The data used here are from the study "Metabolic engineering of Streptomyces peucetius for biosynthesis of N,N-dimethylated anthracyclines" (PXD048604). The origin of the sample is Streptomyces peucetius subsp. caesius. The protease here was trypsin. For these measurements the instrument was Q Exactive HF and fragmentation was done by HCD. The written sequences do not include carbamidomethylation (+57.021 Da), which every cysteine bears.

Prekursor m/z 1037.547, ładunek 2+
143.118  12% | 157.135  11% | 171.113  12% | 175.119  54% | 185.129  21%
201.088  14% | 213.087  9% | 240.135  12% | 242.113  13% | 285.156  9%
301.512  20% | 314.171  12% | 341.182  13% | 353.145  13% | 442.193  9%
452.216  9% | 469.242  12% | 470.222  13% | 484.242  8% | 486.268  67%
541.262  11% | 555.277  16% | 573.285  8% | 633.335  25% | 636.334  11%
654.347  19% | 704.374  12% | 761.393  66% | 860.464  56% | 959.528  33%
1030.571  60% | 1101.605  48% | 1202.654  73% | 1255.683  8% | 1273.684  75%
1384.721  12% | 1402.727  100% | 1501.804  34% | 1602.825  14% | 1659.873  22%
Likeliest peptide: LAETGTVEATAAVVGAFPVDR (0.99)
PTMs: none
Elemental formula: C91H148N24O31
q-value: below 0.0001
Observed mass: 2073.079 Da
Residues whose order the peaks leave open: L1-A2, G5-T6, P18-D20
Explained peaks:
143.118 internal AV-CO
157.135 a2
171.113 internal AV
175.119 y1
185.129 b2
201.088 internal AE
314.171 b3
469.242 y4-NH3
486.268 y4
555.277 b6-H2O
573.285 b6
633.335 y5
654.347 b7-H2O
704.374 y6
761.393 y7
860.464 y8
959.528 y9
1030.571 y10
1101.605 y11
1202.654 y12
1255.683 y13-H2O
1273.684 y13
1384.721 y14-H2O
1402.727 y14
1501.804 y15
1659.873 y17